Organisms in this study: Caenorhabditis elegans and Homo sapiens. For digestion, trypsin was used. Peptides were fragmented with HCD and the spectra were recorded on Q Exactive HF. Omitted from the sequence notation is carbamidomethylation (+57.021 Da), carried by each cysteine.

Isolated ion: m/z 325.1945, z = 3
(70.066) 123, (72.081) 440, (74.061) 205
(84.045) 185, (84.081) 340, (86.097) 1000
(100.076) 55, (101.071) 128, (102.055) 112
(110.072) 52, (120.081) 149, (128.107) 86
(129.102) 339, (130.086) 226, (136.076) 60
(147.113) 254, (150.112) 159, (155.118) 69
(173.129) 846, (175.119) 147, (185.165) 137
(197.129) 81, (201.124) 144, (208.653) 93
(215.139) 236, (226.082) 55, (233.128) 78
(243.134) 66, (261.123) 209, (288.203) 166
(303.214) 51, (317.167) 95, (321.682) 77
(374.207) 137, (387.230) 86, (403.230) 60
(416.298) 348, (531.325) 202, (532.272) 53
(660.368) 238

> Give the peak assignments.
72.081 [immonium V], 74.061 [y1^2], 84.045 [immonium E-H2O], 84.081 [immonium K-NH3], 86.097 [immonium L/I], 102.055 [immonium E], 129.102 [y1-H2O], 130.086 [y1-NH3], 147.113 [y1], 173.129 [a2], 201.124 [b2], 208.653 [y3^2], 215.139 [int LE-CO], 243.134 [int LE], 303.214 [y2], 321.682 [y5-H2O^2], 387.230 [y6^2], 416.298 [y3], 531.325 [y4], 660.368 [y5]

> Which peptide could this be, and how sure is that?
TVLEDIRK
Chance of being right: 99%

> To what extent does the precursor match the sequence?
The m/z calculates to 325.1941, so the error is +1.3 ppm.

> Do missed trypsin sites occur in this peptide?
1 altogether: after R7.

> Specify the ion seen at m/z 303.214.
m/z 303.214 is y2: the last 2 residues (RK), charge 1+.

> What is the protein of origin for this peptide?
Ubiquitin-conjugating enzyme E2 variant 1 (uev-1, O45495, Caenorhabditis elegans), residues 112 to 119.